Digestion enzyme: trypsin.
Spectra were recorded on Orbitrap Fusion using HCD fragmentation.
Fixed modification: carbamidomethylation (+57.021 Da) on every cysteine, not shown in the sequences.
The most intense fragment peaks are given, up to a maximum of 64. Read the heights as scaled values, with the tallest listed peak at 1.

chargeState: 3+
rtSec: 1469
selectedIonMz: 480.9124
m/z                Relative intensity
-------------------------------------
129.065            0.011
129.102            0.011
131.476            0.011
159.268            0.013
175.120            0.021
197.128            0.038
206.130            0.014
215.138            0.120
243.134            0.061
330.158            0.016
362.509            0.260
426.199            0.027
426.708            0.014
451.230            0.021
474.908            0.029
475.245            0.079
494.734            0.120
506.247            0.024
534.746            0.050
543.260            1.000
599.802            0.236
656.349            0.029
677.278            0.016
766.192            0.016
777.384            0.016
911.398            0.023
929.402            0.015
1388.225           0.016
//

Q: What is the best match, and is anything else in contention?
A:
  EIIPHRDEFER (confidence 99%)

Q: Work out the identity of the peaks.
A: {"y1": 175.120, "a2": 215.138, "b2": 243.134, "y8(3+)": 362.509, "y3": 451.230, "precursor-H2O(3+)": 474.908, "y7(2+)": 494.734, "int(PHRD)": 506.247, "y8-NH3(2+)": 534.746, "y8(2+)": 543.260, "y9(2+)": 599.802, "y10(2+)": 656.349}